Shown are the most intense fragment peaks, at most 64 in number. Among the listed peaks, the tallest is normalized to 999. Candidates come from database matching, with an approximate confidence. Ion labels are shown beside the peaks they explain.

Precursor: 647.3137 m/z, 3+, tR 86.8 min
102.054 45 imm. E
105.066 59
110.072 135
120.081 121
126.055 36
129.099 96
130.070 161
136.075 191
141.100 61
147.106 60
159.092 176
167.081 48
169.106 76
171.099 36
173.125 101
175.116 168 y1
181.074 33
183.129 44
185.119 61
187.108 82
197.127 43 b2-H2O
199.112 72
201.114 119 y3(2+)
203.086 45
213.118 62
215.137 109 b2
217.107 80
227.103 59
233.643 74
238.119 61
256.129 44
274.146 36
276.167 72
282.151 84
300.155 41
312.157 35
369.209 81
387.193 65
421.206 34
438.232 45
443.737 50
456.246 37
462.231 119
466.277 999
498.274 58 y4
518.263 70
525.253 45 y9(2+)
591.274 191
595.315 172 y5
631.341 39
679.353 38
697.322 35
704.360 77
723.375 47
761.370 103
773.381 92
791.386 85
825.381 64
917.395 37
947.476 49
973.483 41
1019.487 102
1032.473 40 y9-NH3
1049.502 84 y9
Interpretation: ITC[+45.9877]VETVVPENNPPPER
Conf.: high, 90%
Formula: C82H134N22O28S2
Calculated mass: 1938.9179 Da
Precursor error: +0.7 ppm
Explained intensity: 15%
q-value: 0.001
Precursor neutral mass: 1938.919 Da
Order taken from the database: I1-T2, C3-V8, P9-N12, P15-E16
Probably mixed in: YPALHKPENQDIDWSSIEGETR/4 at m/z 647.06, with y2 276.17, y4 462.23, y5 591.27, y6 704.36, y7 791.39

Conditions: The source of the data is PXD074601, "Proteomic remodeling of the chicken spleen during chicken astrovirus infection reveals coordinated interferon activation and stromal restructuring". Organism(s): Gallus gallus. Conditions of this sample: strain: specific-pathogen-free White Leghorn; material: spleen; time: 4 days post-infection. Proteins were cut into peptides with trypsin. Instrument | Q Exactive.